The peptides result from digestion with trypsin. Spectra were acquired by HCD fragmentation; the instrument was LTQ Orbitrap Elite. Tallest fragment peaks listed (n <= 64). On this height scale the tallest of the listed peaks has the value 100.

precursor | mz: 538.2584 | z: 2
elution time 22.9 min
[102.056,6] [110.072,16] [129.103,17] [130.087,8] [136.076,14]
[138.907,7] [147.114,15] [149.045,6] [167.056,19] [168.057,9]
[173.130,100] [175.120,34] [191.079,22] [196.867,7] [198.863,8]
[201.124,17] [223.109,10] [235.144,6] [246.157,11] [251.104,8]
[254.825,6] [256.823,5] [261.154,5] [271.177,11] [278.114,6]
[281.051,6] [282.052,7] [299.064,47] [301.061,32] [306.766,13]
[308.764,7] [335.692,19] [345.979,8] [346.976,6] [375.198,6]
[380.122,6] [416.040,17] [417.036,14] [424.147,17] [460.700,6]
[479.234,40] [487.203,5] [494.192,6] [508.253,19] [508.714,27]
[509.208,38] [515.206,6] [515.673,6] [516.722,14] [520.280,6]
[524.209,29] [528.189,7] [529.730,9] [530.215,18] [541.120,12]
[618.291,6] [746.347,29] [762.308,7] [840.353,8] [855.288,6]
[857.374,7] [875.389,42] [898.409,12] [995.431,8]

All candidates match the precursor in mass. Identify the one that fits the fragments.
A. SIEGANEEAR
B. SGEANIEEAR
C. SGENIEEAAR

The answer is A, SIEGANEEAR.

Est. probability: 99%
Explained peaks:
102.056 immonium E
173.130 a2
175.120 y1
201.124 b2
246.157 y2
375.198 y3
618.291 y5
746.347 y7
857.374 y8-H2O
875.389 y8